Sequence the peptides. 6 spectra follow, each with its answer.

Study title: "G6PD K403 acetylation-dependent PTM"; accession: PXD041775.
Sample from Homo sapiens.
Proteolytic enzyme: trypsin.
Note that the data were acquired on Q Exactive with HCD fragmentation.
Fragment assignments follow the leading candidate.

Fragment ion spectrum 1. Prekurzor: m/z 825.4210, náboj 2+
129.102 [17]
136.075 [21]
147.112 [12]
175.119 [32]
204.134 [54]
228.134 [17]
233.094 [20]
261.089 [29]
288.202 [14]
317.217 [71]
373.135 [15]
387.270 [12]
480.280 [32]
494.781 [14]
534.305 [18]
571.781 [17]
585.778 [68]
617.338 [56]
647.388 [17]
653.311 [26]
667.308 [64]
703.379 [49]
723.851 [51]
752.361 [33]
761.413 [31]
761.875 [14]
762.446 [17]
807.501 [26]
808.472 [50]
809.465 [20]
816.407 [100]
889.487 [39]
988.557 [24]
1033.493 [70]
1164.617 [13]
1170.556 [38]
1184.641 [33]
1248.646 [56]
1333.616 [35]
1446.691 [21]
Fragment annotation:
- 816.41: parent-H2O++
- 317.22: y3
- 1033.49: b8
- 585.78: b9++
- 667.31: b10++
- 617.34: y5
- 204.13: y2
- 723.85: b11++
- 703.38: y11++
- 1170.56: b9
- 1333.62: b10
- 752.36: b12++
- 480.28: y4
- 136.08: imm(Y)
- 1446.69: b11
- 129.10: y1-H2O
- 373.14: b3
- 1164.62: y9
- 147.11: y1
Plausible peptides:
#1 EDQIYRIDHYLGK [0.99]
Mods: none
Chemical formula: C74H112N20O23
Bonds covered: 8 of 12

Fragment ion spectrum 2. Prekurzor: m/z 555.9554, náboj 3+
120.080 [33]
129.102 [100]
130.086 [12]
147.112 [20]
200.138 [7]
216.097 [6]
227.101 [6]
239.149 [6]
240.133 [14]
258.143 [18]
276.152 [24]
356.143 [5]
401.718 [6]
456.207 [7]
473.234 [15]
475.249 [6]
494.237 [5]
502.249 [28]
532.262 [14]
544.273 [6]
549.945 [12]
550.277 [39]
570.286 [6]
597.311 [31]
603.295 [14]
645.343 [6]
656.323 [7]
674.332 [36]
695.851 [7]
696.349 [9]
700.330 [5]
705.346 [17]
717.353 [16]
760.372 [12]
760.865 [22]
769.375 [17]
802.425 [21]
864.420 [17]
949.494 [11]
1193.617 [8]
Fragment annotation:
- 129.10: y1-H2O
- 550.28: parent-NH3+++
- 674.33: y6
- 120.08: b2-H2O++
- 597.31: y10++
- 502.25: y4
- 276.15: y2
- 760.87: y13-NH3++
- 802.43: y7
- 147.11: y1
- 258.14: y2-H2O
- 705.35: y12++
- 769.38: y13++
- 864.42: b7
- 717.35: b6
- 473.23: b4
- 603.30: y5
- 240.13: b2-NH3
- 549.95: parent-H2O+++
- 130.09: y1-NH3
- 760.37: b13++
- 949.49: y8
- 696.35: y12-H2O++
- 1193.62: y10
- 200.14: int(KA)
- 656.32: y6-H2O
- 695.85: b12++
- 456.21: b4-NH3
- 570.29: b5
- 239.15: b2-H2O
- 401.72: y7++
- 475.25: y8++
- 216.10: int(QS)
- 227.10: int(EP)
- 356.14: int(PEE)
- 700.33: b6-NH3
Plausible peptides:
#1 KQSEPFFKATPEEK [0.99]
Mods: none
Chemical formula: C76H116N18O24
Bonds covered: 11 of 13

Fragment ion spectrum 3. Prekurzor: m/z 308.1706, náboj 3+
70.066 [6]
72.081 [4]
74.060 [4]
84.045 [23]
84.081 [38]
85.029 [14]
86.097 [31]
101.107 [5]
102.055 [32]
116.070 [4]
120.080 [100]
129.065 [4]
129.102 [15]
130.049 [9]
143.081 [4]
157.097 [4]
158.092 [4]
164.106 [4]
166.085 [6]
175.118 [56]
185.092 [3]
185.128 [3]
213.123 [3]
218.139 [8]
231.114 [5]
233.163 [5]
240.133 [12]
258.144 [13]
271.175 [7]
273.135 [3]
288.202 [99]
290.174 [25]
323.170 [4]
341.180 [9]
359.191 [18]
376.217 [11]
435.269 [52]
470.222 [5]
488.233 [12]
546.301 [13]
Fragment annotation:
- 120.08: imm(F)
- 288.20: y2
- 175.12: y1
- 435.27: y3
- 84.08: imm(K-NH3)
- 102.06: imm(E)
- 86.10: imm(L/I)
- 84.05: imm(E-H2O)
- 359.19: b3
- 546.30: y4-H2O
- 258.14: b2
- 488.23: b4
- 240.13: b2-H2O
- 341.18: b3-H2O
- 218.14: y3++
- 271.18: y2-NH3
- 470.22: b4-H2O
- 101.11: a1
- 74.06: imm(T)
- 158.09: y1-NH3
Plausible peptides:
#1 KETEFLR [0.99]
Mods: none
Chemical formula: C41H67N11O13
Bonds covered: 5 of 6

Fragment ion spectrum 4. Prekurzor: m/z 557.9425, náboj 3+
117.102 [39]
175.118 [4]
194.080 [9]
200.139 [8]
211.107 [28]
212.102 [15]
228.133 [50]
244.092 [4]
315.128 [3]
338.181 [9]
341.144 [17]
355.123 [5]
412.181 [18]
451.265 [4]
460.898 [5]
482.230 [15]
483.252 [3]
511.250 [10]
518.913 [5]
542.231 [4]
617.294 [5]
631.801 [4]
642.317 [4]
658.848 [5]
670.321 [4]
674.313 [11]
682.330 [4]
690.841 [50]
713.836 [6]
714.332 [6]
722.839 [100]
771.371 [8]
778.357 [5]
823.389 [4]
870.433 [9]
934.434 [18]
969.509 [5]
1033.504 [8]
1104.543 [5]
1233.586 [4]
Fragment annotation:
- 722.84: y12++
- 690.84: y12-CH4SO++
- 228.13: b2
- 211.11: b2-NH3
- 934.43: y7
- 412.18: int(PNEA)
- 341.14: int(PNE)
- 482.23: y12+++
- 212.10: int(PN)
- 674.31: y11++
- 511.25: int(PNEAV)
- 870.43: y7-CH4SO
- 771.37: y6
- 1033.50: y8
- 200.14: a2
- 714.33: y12-NH3++
- 713.84: y12-H2O++
- 1104.54: y9
- 617.29: y10++
- 969.51: y8-CH4SO
- 778.36: y13-NH3++
- 1233.59: y10
- 642.32: y11-CH4SO++
- 244.09: int(NE)
- 670.32: y5
- 542.23: y4
- 315.13: int(NEA)
Plausible peptides:
#1 VQPNEAVYTKM[Oxidation]M[Oxidation]TK [0.99]
Mods: oxidation on M11 and oxidation on M12
Chemical formula: C71H118N18O24S2
Bonds covered: 9 of 13

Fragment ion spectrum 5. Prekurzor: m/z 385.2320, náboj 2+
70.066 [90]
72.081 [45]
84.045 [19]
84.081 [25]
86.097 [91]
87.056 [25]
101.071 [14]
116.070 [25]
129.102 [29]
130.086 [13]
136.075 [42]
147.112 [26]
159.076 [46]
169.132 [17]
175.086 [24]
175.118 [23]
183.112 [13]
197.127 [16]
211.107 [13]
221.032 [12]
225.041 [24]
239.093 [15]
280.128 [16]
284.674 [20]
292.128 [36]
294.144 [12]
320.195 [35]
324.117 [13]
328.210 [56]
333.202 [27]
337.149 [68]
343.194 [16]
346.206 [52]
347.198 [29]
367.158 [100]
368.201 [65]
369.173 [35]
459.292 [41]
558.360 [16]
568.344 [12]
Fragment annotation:
- 86.10: imm(L/I)
- 70.07: imm(P)
- 328.21: y6++
- 346.21: y3
- 72.08: imm(V)
- 459.29: y4
- 129.10: y1-H2O
- 147.11: y1
- 87.06: a1
- 84.08: imm(K-NH3)
- 84.05: imm(Q-NH3)
- 558.36: y5
- 101.07: imm(Q)
- 130.09: y1-NH3
- 294.14: b3-NH3
Plausible peptides:
#1 NPVIAQK [0.90]
Mods: none
Chemical formula: C34H60N10O10
Bonds covered: 5 of 6

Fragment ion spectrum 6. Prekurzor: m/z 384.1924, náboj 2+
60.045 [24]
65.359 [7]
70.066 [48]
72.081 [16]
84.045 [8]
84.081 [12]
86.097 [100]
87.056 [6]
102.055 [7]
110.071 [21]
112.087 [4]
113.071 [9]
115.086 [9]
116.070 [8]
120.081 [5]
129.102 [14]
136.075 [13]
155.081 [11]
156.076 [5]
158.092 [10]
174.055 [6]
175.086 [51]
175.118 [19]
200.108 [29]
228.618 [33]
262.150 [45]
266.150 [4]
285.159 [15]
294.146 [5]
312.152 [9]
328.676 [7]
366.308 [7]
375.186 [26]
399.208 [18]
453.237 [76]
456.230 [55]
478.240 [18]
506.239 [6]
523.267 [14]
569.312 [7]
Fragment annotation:
- 86.10: imm(L/I)
- 456.23: y4
- 262.15: y2
- 228.62: y4++
- 375.19: parent-H2O++
- 60.05: imm(S)
- 110.07: imm(H)
- 175.12: y1
- 399.21: y3
- 285.16: y5++
- 158.09: y1-NH3
- 312.15: b3
- 84.05: a1
- 569.31: y5
- 328.68: y6++
- 294.15: b3-H2O
- 112.09: imm(R-NH3)
Plausible peptides:
#1 [Gln->pyro-Glu]-QSLGHSR [0.95]
Mods: cyclisation to pyroglutamate on the N-terminus
Chemical formula: C31H50N12O11
Bonds covered: 6 of 6